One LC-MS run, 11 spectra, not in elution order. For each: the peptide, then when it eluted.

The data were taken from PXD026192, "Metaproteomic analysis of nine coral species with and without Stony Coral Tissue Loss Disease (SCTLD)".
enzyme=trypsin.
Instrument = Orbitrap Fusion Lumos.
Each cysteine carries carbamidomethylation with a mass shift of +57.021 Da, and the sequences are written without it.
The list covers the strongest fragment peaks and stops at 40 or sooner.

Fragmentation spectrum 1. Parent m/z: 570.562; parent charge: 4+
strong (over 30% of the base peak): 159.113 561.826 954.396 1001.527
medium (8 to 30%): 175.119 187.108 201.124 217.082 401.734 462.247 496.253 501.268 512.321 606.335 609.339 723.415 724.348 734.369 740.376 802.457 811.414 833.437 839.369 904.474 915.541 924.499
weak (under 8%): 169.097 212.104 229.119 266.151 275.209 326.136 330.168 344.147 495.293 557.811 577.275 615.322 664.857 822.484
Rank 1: KGVNLPNVEVDLPAVSEQDKK (99%)
Identified fragments:
169.097: b2-NH3
187.108: y3-NH3++
275.209: y2
326.136: internal EVD-H2O
344.147: internal EVD
495.293: b5-NH3
501.268: y9++
512.321: b5
557.811: y10++
615.322: y11++
664.857: y12++
723.415: b7
734.369: y6
822.484: b8
833.437: y7
904.474: y8
1001.527: y9
Elution time: 43.8 minutes

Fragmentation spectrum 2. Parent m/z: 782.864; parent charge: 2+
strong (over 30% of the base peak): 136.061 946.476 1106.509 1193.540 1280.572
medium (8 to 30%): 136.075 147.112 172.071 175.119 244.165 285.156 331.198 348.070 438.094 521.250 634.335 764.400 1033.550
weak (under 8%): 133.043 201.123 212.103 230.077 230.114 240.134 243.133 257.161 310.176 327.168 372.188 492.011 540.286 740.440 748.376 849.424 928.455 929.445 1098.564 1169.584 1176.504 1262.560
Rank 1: GNLSSCPTNLGTGMR (99%)
Identified fragments:
133.043: imm. C(cam)
172.071: b2
175.119: y1
201.123: internal LS
257.161: a3
285.156: b3
372.188: b4
521.250: y5
634.335: y6
748.376: y7
849.424: y8
929.445: y9-NH3
946.476: y9
1106.509: y10
1176.504: y11-NH3
1193.540: y11
1262.560: y12-H2O
1280.572: y12
Elution time: 33.8 minutes

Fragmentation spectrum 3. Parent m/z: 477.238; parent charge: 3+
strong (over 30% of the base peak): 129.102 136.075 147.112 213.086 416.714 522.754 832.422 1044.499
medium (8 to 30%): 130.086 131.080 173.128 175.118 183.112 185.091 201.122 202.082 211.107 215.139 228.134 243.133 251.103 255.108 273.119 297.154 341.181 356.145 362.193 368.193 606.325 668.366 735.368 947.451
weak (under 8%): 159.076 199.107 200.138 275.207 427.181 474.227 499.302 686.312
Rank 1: INSAPDPEEAMKK (99%)
Identified fragments:
129.102: y1-H2O
130.086: y1-NH3
131.080: internal SA-CO
147.112: y1
159.076: internal SA
185.091: internal PD-CO
200.138: a2
202.082: internal NS
211.107: b2-NH3
213.086: internal PD
228.134: b2
255.108: internal NSA-H2O
273.119: internal NSA
275.207: y2
297.154: b3-H2O
356.145: internal PEE
368.193: y6++
416.714: y7++
427.181: internal PEEA
474.227: y8++
522.754: y9++
606.325: y5
686.312: internal PEEAMK
735.368: y6
832.422: y7
947.451: y8
1044.499: y9
Elution time: 26.5 minutes

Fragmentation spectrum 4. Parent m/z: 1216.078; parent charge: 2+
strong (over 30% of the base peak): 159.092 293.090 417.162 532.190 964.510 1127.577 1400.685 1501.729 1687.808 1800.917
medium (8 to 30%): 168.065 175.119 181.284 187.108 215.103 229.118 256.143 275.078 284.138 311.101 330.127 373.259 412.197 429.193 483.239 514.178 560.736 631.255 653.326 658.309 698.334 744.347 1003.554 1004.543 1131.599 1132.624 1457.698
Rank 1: DVDSDVLWTWSYPTITETFR (99%)
Identified fragments:
159.092: imm. W
175.119: y1
187.108: a2
215.103: b2
330.127: b3
417.162: b4
514.178: b5-H2O
532.190: b5
631.255: b6
653.326: y5
744.347: b7
964.510: y8
1127.577: y9
1400.685: y11
1501.729: y12
1687.808: y13
1800.917: y14
Elution time: 72.0 minutes

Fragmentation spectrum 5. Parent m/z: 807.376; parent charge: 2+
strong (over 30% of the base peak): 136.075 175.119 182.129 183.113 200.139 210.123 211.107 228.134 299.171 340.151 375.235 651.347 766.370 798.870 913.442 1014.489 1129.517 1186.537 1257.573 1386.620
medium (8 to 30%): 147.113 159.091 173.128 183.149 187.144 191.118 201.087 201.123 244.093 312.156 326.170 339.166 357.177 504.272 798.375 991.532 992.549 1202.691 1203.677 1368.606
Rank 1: QVEAGDTFDFESLR (99%)
Identified fragments:
173.128: internal SL-CO
175.119: y1
183.113: internal SL-H2O
200.139: a2
201.087: internal EA
201.123: internal SL
210.123: b2-H2O
211.107: b2-NH3
228.134: b2
244.093: internal AGD
339.166: b3-H2O
340.151: b3-NH3
357.177: b3
375.235: y3
504.272: y4
651.347: y5
766.370: y6
798.375: precursor-H2O++
798.870: precursor-NH3++
913.442: y7
1014.489: y8
1129.517: y9
1186.537: y10
1257.573: y11
1368.606: y12-H2O
1386.620: y12
Elution time: 50.4 minutes

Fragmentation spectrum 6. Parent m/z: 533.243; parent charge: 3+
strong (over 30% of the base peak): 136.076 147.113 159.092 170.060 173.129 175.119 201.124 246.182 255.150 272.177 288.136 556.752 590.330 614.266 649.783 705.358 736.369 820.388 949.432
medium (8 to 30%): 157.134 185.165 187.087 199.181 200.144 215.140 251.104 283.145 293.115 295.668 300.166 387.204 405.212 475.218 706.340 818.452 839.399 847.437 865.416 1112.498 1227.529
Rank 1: WLADYEDDGKTER (99%)
Identified fragments:
136.076: imm. Y
159.092: imm. W
175.119: y1
272.177: a2
293.115: internal YE
295.668: y5++
387.204: y3-H2O
405.212: y3
475.218: y8++
556.752: y9++
590.330: y5
614.266: y10++
649.783: y11++
705.358: y6
820.388: y7
949.432: y8
1112.498: y9
1227.529: y10
Elution time: 32.9 minutes

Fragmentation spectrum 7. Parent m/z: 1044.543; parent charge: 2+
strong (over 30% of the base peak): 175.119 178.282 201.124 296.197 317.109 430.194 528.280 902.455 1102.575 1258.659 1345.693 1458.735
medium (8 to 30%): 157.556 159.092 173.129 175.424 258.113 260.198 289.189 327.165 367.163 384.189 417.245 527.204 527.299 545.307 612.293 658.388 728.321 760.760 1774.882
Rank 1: LSISGGDISGVSIDELQQAAK (99%)
Identified fragments:
173.129: a2
201.124: b2
289.189: y3
296.197: b3-H2O
317.109: internal SGGD
417.245: y4
528.280: y5-NH3
545.307: y5
612.293: b7-H2O
658.388: y6
902.455: y8
1102.575: y10
1258.659: y12
1345.693: y13
1774.882: y18
Elution time: 56.3 minutes

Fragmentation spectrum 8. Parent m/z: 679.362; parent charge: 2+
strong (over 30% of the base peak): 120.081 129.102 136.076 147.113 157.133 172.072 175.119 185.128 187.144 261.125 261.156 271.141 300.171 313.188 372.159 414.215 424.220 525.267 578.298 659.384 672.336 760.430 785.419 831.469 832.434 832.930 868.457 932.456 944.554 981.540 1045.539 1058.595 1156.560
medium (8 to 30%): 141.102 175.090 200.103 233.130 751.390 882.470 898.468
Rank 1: LAQLM(ox)LFTYGGK (99%)
Identified fragments:
120.081: imm. F
129.102: y1-H2O
136.076: imm. Y
147.113: y1
157.133: a2
185.128: b2
200.103: internal AQ
261.125: internal LM(ox)
261.156: y3
313.188: b3
424.220: y4
525.267: y5
578.298: y10-H2O++
672.336: y6
785.419: y7
868.457: y8-CH4SO
932.456: y8
981.540: y9-CH4SO
1045.539: y9
Elution time: 49.9 minutes

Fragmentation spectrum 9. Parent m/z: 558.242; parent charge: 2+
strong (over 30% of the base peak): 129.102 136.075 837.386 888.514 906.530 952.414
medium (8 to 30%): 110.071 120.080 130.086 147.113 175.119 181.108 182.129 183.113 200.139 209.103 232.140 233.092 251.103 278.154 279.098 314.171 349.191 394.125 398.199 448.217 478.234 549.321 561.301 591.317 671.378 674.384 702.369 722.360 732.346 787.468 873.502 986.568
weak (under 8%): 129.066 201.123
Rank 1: YDDMLEAMK (99%)
Identified fragments:
129.102: y1-H2O
130.086: y1-NH3
136.075: imm. Y
147.113: y1
251.103: a2
278.154: y2
279.098: b2
314.171: internal LEA
349.191: y3
394.125: b3
478.234: y4
591.317: y5
722.360: y6
837.386: y7
952.414: y8
Elution time: 41.4 minutes

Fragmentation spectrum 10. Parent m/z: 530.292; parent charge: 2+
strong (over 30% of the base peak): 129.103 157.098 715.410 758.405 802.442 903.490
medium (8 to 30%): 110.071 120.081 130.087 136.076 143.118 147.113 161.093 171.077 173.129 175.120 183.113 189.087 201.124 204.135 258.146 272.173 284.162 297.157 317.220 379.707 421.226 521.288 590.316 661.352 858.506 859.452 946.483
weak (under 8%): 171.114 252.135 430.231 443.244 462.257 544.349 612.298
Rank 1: GVTSGNNLLGK (99%)
Identified fragments:
129.103: a2
130.087: y1-NH3
143.118: internal LG-CO
147.113: y1
157.098: b2
161.093: internal TS-CO
171.077: internal TS-H2O
171.114: internal LG
173.129: internal VT-CO
183.113: internal VT-H2O
189.087: internal TS
201.124: internal VT
204.135: y2
258.146: b3
317.220: y3
443.244: y9-H2O++
521.288: precursor-H2O++
544.349: y5
715.410: y7
802.442: y8
903.490: y9
Elution time: 28.5 minutes

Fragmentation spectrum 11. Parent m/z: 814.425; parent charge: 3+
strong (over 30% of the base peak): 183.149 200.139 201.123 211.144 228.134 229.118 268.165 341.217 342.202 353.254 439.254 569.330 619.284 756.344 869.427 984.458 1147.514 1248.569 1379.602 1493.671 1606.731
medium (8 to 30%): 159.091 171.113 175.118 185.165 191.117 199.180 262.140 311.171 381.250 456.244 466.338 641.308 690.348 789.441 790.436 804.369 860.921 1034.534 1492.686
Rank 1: LGPLLDILNLMTYDLHGNWDK (99%)
Identified fragments:
159.091: imm. W
171.113: b2
183.149: internal PL-CO
200.139: internal LN-CO
201.123: internal LD-CO
211.144: internal PL
228.134: internal LN
229.118: internal LD
262.140: y2
268.165: b3
341.217: internal ILN
342.202: internal LLD
353.254: a4
381.250: b4
439.254: internal PLLD
456.244: internal DILN
619.284: y5
756.344: y6
869.427: y7
984.458: y8
1147.514: y9
1248.569: y10
1379.602: y11
1492.686: y12
1606.731: y13
Elution time: 75.9 minutes